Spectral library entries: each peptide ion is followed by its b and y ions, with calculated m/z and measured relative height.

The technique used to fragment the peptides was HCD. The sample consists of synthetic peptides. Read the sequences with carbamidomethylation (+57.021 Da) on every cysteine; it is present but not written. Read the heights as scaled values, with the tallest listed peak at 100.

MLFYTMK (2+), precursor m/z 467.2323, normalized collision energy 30
147.113,16(y1) 245.132,22(b2) 278.153,16(y2) 379.201,28(y3) 542.264,25(y4) 689.333,100(y5) 802.417,46(y6)

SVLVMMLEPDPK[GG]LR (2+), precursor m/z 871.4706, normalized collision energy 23
175.119,3(y1) 300.192,13(b3) 399.260,15(b4) 530.301,15(b5) 627.394,20(y4) 661.341,16(b6) 721.878,5(y11^2) 774.425,14(b7)
778.420,9(y12^2) 839.473,100(y6) 903.468,23(b8) 968.516,46(y7) 1081.600,32(y8) 1212.641,23(y9) 1343.681,18(y10)

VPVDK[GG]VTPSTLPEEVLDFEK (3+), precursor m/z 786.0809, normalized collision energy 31
147.113,4(y1) 197.128,10(b2) 276.155,3(y2) 296.197,3(b3) 411.224,5(b4) 423.224,10(y3) 475.769,3(b8^2) 519.285,2(b9^2)
538.251,13(y4) 553.274,61(y9^2) 569.809,5(b10^2) 609.816,3(y10^2) 626.351,4(b11^2) 651.335,15(y5) 653.362,11(b5) 750.403,10(y6)
752.430,11(b6) 853.478,20(b7) 879.446,25(y7) 1008.488,17(y8) 1037.563,3(b9) 1105.541,100(y9) 1138.610,9(b10) 1218.625,4(y10)
1251.694,10(b11) 1319.673,2(y11) 1406.705,2(y12) 1503.758,2(y13)

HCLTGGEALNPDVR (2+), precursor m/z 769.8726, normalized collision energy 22
175.119,9(y1) 274.187,100(y2) 298.097,62(b2) 411.181,18(b3) 486.267,25(y4) 512.229,13(b4) 569.250,6(b5) 600.310,16(y5)
626.271,3(b6) 701.343,18(y13^2) 713.394,9(y6) 755.314,9(b7) 784.431,12(y7) 826.351,6(b8) 913.474,3(y8) 939.435,10(b9)
970.495,7(y9) 1027.517,23(y10) 1053.478,14(b10) 1128.564,35(y11) 1241.648,46(y12) 1265.558,42(b12) 1401.679,9(y13)

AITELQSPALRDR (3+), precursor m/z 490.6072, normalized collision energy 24
175.119,1(y1) 185.128,9(b2) 286.176,2(b3) 407.730,3(y7^2) 471.759,7(y8^2) 528.303,18(b5) 592.823,14(y10^2) 643.347,100(y11^2)

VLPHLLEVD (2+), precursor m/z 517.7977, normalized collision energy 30
134.045,54(y1) 213.160,37(b2) 233.113,41(y2) 310.213,1(b3) 362.156,2(y3) 401.745,11(b7^2) 411.721,2(y7^2) 447.271,9(b4)
560.355,18(b5) 588.324,2(y5) 673.440,18(b6) 725.383,4(y6) 802.482,100(b7) 822.436,60(y7) 901.551,14(b8) 935.520,4(y8)

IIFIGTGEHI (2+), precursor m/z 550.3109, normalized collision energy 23
227.175,49(b2) 269.161,3(y2) 374.244,26(b3) 437.227,15(y8^2) 455.225,4(y4) 487.328,5(b4) 493.769,3(y9^2) 544.349,1(b5)
556.273,5(y5) 613.294,50(y6) 726.378,25(y7) 873.446,100(y8) 986.531,6(y9)